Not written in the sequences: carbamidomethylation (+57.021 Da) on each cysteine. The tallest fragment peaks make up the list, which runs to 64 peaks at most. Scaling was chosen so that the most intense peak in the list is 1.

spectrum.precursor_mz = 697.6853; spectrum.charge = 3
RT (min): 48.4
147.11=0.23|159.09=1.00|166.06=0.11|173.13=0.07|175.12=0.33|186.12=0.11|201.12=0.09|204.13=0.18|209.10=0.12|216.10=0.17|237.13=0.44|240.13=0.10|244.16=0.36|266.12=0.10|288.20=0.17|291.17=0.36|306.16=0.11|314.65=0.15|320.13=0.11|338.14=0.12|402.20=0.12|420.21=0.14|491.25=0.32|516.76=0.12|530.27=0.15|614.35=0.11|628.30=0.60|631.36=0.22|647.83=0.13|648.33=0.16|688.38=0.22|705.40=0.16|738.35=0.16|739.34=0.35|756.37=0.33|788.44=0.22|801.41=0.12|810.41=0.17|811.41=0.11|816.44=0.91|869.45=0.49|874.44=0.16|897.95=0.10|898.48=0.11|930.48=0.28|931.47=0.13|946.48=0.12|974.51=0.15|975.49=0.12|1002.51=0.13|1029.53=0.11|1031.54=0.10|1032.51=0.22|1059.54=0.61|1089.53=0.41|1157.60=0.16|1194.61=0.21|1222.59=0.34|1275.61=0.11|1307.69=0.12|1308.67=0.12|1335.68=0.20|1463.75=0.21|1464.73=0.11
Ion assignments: 147.11 = y1 | 204.13 = y2 | 291.17 = y3 | 420.21 = y4 | 491.25 = y5 | 628.30 = y6 | 314.65 = y6²⁺ | 756.37 = y7 | 869.45 = y8 | 1032.51 = y9 | 516.76 = y9²⁺ | 1089.53 = y10 | 1275.61 = y11 | 631.36 = b5 | 688.38 = b6 | 816.44 = b7 | 1002.51 = b8 | 1059.54 = b9 | 530.27 = b9²⁺ | 1222.59 = b10 | 1335.68 = b11 | 186.12 = y2-H2O | 402.20 = y4-H2O | 738.35 = y7-H2O | 739.34 = y7-NH3 | 788.44 = a7 | 1031.54 = a9 | 1194.61 = a10 | 1307.69 = a11 | 209.10 = internal HA | 266.12 = internal QH | 320.13 = internal HAE-H2O | 338.14 = internal HAE | 159.09 = imm W
Possible peptides:
  FVRVEGQWGYIQHAESGK (prob. 99%)
Modified residues: none
Calculated monoisotopic mass: 2090.0334 Da
Matched intensity: 66%
Cleavages seen: 13 of 17
Taxon: Dreissena polymorpha
Observed mass: 2090.034 Da
Order taken from the database: F1-E5

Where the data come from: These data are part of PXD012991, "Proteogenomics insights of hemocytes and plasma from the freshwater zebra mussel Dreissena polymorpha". Derived from Dreissena polymorpha. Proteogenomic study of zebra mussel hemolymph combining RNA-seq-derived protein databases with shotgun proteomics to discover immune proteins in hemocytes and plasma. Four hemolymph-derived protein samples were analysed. Peptides were produced with trypsin as the protease. Measured on Q Exactive.